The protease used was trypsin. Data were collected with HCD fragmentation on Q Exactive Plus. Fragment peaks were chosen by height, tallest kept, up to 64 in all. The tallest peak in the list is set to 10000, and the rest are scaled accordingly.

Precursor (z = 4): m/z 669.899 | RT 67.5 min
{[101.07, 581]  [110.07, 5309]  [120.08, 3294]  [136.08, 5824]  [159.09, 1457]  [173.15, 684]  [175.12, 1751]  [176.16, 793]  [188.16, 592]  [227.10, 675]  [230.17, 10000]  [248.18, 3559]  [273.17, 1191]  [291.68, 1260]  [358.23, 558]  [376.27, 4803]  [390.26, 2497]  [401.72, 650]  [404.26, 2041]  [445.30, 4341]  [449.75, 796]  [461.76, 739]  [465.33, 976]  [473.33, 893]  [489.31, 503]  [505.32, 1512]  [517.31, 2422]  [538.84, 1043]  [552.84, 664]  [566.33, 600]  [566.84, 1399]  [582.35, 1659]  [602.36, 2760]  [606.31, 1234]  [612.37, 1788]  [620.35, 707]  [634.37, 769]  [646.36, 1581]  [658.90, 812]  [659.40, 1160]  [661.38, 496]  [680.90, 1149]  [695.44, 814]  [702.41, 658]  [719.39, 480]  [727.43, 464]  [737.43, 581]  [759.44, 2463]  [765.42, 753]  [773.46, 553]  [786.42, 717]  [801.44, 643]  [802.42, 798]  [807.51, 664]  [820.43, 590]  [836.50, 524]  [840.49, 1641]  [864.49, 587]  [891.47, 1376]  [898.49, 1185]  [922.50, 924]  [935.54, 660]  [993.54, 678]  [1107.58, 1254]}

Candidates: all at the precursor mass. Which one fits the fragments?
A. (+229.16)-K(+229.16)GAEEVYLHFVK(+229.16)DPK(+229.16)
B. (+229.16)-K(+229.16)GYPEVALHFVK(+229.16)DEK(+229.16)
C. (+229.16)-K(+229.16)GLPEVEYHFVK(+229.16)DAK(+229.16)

(+229.16)-K(+229.16)GYPEVALHFVK(+229.16)DEK(+229.16), listed as B. Per candidate, the matched b and y ions number 2 for A, 15 for B and 1 for C.

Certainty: 99%
Ions assigned: immonium H at 110.07; immonium F at 120.08; immonium Y at 136.08; intact tag at 230.17; y1 at 376.27; b3++ at 404.26; y4++ at 489.31; y2 at 505.32; b5++ at 517.31; y5++ at 538.84; b6++ at 566.84; b7++ at 602.36; y6++ at 612.37; y3 at 620.35; b8++ at 658.90; b8++ iso1 at 659.40; y7++ at 680.90; b9++ at 727.43; b3 at 807.51; y12++ at 935.54